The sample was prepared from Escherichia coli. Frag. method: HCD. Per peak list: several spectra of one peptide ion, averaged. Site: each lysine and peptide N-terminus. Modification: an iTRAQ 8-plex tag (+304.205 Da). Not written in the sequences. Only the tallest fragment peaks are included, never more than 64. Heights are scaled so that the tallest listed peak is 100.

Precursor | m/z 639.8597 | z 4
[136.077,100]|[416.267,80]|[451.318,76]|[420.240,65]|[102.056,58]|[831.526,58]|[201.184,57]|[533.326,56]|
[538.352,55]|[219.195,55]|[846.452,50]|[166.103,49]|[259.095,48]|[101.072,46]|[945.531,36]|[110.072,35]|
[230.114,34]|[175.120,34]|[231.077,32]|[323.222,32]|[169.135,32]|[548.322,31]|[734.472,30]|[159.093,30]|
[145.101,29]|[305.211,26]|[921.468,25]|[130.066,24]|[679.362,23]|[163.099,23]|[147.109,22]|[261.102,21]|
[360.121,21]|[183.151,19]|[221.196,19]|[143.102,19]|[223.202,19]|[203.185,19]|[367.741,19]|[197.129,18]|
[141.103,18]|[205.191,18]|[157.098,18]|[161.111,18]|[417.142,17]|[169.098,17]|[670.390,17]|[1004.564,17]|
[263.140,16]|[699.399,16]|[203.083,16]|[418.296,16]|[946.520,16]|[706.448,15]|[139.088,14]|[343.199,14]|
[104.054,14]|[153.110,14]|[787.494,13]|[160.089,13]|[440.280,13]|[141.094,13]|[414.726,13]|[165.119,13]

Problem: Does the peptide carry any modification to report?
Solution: No.

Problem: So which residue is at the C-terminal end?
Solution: Residue: lysine (K).

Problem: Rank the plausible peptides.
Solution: DLPSEVFTQIYQPPVSK 0.99

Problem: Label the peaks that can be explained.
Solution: 451.318 (y1) | 538.352 (y2) | 734.472 (y4) | 367.741 (y4++) | 831.526 (y5) | 416.267 (y5++) | 420.240 (b1) | 533.326 (b2) | 846.452 (b5) | 945.531 (b6) | 699.399 (b4-H2O) | 343.199 (int TQI) | 101.072 (Imm-Q) | 102.056 (Imm-E) | 136.077 (Imm-Y) | 305.211 (intact tag) | 946.520 (b6 isotope)

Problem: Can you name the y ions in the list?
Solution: y1, y2, y4 and y5.

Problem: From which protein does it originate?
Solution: Uncharacterized protein YejA (yejA, P33913), residues 378 to 394.

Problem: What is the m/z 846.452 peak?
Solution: The identity of the m/z 846.452 peak is b5: the first 5 residues (DLPSE), charge 1+.

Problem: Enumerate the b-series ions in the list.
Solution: b1, b2, b5 and b6.